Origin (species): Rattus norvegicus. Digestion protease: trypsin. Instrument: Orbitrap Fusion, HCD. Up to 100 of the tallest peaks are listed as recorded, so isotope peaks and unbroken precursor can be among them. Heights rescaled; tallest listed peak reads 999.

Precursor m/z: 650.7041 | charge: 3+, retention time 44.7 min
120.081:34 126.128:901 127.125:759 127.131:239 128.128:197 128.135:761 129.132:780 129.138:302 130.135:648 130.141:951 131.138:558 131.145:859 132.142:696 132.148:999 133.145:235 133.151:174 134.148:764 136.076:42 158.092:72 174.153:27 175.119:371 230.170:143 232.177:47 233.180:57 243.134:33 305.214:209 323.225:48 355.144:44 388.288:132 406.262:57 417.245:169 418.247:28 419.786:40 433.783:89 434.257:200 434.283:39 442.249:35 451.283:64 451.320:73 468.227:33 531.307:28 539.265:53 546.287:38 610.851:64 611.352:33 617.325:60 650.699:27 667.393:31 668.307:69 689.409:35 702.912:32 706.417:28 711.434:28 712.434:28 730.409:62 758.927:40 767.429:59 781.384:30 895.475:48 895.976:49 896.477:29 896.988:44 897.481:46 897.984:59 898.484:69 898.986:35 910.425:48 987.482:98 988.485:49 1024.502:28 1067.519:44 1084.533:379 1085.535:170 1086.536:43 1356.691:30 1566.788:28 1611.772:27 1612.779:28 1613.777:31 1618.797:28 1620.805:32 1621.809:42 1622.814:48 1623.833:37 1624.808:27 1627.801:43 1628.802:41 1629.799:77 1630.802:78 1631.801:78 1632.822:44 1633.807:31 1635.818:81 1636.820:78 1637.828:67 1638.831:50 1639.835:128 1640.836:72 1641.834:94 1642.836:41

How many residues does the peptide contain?
Residue count: 11.

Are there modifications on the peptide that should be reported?
Yes. Present: a TMTpro tag on the N-terminus, a TMTpro tag on K2 and carbamidomethylation on C5.

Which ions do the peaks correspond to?
m/z 175.119: y1
m/z 417.245: y3
m/z 546.287: y4
m/z 617.325: y5
m/z 730.409: y6
m/z 758.927: y10++
m/z 434.257: b1
m/z 433.783: b2++
m/z 610.851: b5++
m/z 667.393: b6++
m/z 702.912: b7++
m/z 767.429: b8++
m/z 158.092: y1-NH3
m/z 1067.519: y9-NH3
m/z 406.262: a1
m/z 650.699: precursor+++
m/z 355.144: int. PPC(+57.02)
m/z 468.227: int. PPC(+57.02)L
m/z 539.265: int. PPC(+57.02)LA
m/z 668.307: int. PPC(+57.02)LAE
m/z 305.214: tag ion
m/z 126.128: tag reporter
m/z 127.125: tag reporter
m/z 127.131: tag reporter
m/z 128.128: tag reporter
m/z 128.135: tag reporter
m/z 129.132: tag reporter
m/z 129.138: tag reporter
m/z 130.135: tag reporter
m/z 130.141: tag reporter
m/z 131.138: tag reporter
m/z 131.145: tag reporter
m/z 132.142: tag reporter
m/z 132.148: tag reporter
m/z 133.145: tag reporter
m/z 133.151: tag reporter
m/z 134.148: tag reporter
m/z 418.247: y3 isotope
m/z 434.283: b2++ isotope
m/z 611.352: b5++ isotope

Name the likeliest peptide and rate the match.
(+304.21)-EK(+304.21)PPC(+57.02)LAELER, 0.99

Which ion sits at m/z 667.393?
Ion b6++ is the peak at m/z 667.393: the first 6 residues (EKPPCL), charge 2+.

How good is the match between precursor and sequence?
The computed m/z is 650.7040; the error is therefore +0.2 ppm.